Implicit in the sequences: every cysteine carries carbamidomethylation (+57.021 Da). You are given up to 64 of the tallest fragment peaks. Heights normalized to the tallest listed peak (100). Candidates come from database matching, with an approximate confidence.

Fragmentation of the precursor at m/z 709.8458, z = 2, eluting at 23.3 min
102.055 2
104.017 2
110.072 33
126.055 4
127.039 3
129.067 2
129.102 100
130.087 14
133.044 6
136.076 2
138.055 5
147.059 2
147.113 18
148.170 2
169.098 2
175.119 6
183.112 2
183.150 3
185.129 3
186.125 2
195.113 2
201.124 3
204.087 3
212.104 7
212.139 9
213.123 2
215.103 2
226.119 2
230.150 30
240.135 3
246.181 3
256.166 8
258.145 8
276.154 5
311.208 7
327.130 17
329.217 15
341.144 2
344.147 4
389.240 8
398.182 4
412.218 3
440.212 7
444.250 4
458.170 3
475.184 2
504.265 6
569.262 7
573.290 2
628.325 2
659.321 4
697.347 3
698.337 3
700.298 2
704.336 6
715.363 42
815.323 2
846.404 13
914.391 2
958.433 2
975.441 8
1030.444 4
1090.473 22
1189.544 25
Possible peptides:
* TKVDEMPNDIEK (0.99)
Elemental formula: C59H99N15O23S; Monoisotopic mass: 1417.6759 Da; Matched intensity: 76%; Bonds covered: 10 of 11; Protein: RNA helicase (M514_18479, A0A085NIN4); Protein positions: 411-422; Precursor neutral mass: 1417.677 Da
Fragment annotation: y1-H2O 129.102, y6 715.363, b2 230.150, y10 1189.544, y9 1090.473, y1 147.113, int PND 327.130, b3 329.217, y1-NH3 130.087, y7 846.404, b2-H2O 212.139, y8 975.441, y2-H2O 258.145, y3 389.240, int PNDI 440.212, b3-H2O 311.208, int PN 212.104, b6 704.336, y4 504.265, y2 276.154, b4 444.250, y11++ 659.321, b9 1030.444, int VDE 344.147, int MPND 458.170, y6-NH3 698.337, y6-H2O 697.347, imm E 102.055, int VD 215.103, b5 573.290, b2-NH3 213.123, int VDEM 475.184

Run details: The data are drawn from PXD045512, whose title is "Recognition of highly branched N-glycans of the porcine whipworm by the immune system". The specimen is from Trichuris suis. Proteins were digested with trypsin. For these measurements the instrument was Q Exactive.